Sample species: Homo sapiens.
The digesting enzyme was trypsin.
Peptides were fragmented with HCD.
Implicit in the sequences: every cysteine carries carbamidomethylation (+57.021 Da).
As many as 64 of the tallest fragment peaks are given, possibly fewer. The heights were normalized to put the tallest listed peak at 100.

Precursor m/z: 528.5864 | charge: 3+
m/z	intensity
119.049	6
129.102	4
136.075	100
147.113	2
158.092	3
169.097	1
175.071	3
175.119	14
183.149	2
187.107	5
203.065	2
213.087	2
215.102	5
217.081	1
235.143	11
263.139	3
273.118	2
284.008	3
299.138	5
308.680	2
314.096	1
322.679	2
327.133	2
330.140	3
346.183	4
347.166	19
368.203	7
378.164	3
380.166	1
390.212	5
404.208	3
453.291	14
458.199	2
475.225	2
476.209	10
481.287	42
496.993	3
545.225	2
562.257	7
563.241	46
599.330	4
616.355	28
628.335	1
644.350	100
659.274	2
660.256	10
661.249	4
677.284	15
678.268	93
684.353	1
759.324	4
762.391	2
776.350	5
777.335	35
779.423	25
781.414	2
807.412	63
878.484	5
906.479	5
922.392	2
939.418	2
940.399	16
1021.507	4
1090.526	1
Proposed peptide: RGPGLYYVDSEGN(deam)R
Match probability: 0.99
Chemical formula: C68H102N20O24 | Precursor error: -0.1 ppm | Matched intensity: 90% | Bonds covered: 9 of 13 | Source protein: Proteasome subunit beta type-5 (PSMB5, P28074) | Residues: 166-179
What each peak is:
y1 175.119
y3 347.166
y4 476.209
y5 563.241
y6 678.268
y7 777.335
y8 940.399
b4 368.203
b5 481.287
b6 644.350
b6++ 322.679
b7 807.412
b7++ 404.208
b8 906.479
b9 1021.507
y1-NH3 158.092
y2-NH3 273.118
y3-NH3 330.140
y4-H2O 458.199
y5-H2O 545.225
y6-H2O 660.256
y7-H2O 759.324
y7-H2O++ 380.166
y8-H2O 922.392
b10-H2O 1090.526
a5 453.291
a6 616.355
a7 779.423
a8 878.484
DS-CO internal 175.071
VD-CO internal 187.107
DS internal 203.065
VD internal 215.102
SE internal 217.081
YV-CO internal 235.143
YV internal 263.139
YY-CO internal 299.138
YY internal 327.133
YVD internal 378.164
immonium Y 136.075